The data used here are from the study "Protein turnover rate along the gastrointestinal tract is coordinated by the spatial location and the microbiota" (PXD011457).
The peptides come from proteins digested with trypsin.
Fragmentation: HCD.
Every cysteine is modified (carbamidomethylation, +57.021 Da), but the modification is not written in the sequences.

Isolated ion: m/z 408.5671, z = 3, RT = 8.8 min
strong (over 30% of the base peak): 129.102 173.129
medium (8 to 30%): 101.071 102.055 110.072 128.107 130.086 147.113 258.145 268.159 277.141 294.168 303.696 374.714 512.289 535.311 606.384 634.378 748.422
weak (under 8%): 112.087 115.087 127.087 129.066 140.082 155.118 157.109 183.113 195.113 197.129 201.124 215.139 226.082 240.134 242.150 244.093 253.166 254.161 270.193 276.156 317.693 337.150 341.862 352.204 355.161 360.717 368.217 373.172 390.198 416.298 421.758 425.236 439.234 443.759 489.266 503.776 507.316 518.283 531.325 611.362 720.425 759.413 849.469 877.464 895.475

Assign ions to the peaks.
* 101.071 = imm Q
* 102.055 = imm E
* 110.072 = imm H
* 112.087 = imm R-NH3
* 129.102 = y(1)-H2O
* 130.086 = y(1)-NH3
* 147.113 = y(1)
* 173.129 = a(2)
* 183.113 = b(2)-H2O
* 201.124 = b(2)
* 226.082 = int(NE-H2O)
* 242.150 = int(IQ)
* 244.093 = int(NE)
* 258.145 = y(2)-H2O
* 270.193 = int(RI)
* 276.156 = y(2)
* 294.168 = int(HR)
* 341.862 = y(8)³⁺
* 368.217 = b(6)²⁺
* 373.172 = y(3)-NH3
* 390.198 = y(3)
* 443.759 = y(7)²⁺
* 489.266 = y(4)
* 503.776 = y(8)-NH3²⁺
* 512.289 = y(8)²⁺
* 535.311 = int(HRIQ)

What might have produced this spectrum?
1. TVHRIQVNEK (prob. 0.99)